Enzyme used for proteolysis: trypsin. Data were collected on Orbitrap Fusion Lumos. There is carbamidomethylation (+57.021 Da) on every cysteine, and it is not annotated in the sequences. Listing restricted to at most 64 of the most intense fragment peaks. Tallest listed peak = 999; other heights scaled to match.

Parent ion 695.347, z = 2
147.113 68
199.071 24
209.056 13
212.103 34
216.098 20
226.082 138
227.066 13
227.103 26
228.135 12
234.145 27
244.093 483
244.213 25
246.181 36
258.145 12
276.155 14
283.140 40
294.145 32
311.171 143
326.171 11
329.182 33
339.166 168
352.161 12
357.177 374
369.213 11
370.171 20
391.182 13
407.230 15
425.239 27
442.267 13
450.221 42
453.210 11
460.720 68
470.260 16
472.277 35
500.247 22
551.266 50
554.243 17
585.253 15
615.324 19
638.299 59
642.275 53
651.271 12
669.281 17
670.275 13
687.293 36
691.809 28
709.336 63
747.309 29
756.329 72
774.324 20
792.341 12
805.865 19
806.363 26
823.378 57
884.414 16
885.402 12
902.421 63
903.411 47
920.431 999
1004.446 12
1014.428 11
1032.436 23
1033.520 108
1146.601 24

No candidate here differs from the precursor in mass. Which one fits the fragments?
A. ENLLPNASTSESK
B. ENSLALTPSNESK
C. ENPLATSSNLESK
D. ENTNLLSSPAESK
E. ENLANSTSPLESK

ENLLPNASTSESK (A). b and y ions with a match: 14 for A, 4 for B, 4 for C, 4 for D and 6 for E.

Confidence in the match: almost certain, 99%
Fragment matches: 920.43 (y9), 244.09 (b2), 357.18 (b3), 339.17 (b3-18), 226.08 (b2-18), 1033.52 (y10), 147.11 (y1), 460.72 (y9^2), 902.42 (y9-18), 709.34 (y7), 638.30 (y6), 823.38 (y8), 551.27 (y5), 903.41 (y9-17), 450.22 (y4), 283.14 (int(PNA)), 212.10 (int(PN)), 329.18 (a3), 234.15 (y2), 1146.60 (y11), 216.10 (a2), 370.17 (int(PNAS)), 470.26 (b4), 227.07 (b2-17), 442.27 (a4), 228.14 (int(NL))
Likely co-fragmented peptide: RLDDSCPSTHNVEVPEVK (3+), giving 246.18 (y2), 472.28 (y4), 500.25 (b4), 747.31 (b6), 1032.44 (b9)